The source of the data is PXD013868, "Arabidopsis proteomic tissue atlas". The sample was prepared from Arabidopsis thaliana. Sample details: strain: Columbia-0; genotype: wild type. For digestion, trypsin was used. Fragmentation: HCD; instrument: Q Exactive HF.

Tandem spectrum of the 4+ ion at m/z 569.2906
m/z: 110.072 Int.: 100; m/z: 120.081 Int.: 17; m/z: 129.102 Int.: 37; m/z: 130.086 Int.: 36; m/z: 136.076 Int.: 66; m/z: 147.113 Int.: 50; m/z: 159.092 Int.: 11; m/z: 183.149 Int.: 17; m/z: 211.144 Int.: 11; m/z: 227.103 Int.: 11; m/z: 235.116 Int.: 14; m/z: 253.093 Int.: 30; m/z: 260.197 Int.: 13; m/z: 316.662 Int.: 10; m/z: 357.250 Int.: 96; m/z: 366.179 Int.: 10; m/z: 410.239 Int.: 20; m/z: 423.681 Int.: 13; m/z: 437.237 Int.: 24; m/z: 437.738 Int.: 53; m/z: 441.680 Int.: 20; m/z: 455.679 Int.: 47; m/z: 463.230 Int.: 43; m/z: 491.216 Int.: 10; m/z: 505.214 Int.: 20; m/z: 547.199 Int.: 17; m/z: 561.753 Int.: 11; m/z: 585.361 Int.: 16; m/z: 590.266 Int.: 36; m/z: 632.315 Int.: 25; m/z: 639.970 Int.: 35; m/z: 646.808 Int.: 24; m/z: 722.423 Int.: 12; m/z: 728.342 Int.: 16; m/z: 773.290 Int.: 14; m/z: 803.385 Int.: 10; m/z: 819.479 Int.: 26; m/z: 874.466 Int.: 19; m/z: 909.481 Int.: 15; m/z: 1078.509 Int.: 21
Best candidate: HDFM(ox)PEHVLGLYPHIDPLK
Estimated probability: 99%
PTMs: oxidation on M4; Molecular formula: C106H156N26O28S; Mass error: +1.3 ppm; Intensity explained: 77%; Bonds covered: 14 of 18; Precursor neutral mass: 2273.133 Da
Fragment assignments: imm. H = 110.072, imm. F = 120.081, y1-H2O = 129.102, y1-NH3 = 130.086, imm. Y = 136.076, y1 = 147.113, int. PL-CO = 183.149, int. PL = 211.144, int. PE = 227.103, b2 = 253.093, y2 = 260.197, y3 = 357.250, int. EHV = 366.179, y7++ = 410.239, b7++ = 455.679, int. PEHV = 463.230, b8++ = 505.214, b4 = 547.199, b9++ = 561.753, y5 = 585.361, b10++ = 590.266, b16+++ = 639.970, b11++ = 646.808, y6 = 722.423, b12++ = 728.342, b6 = 773.290, y7 = 819.479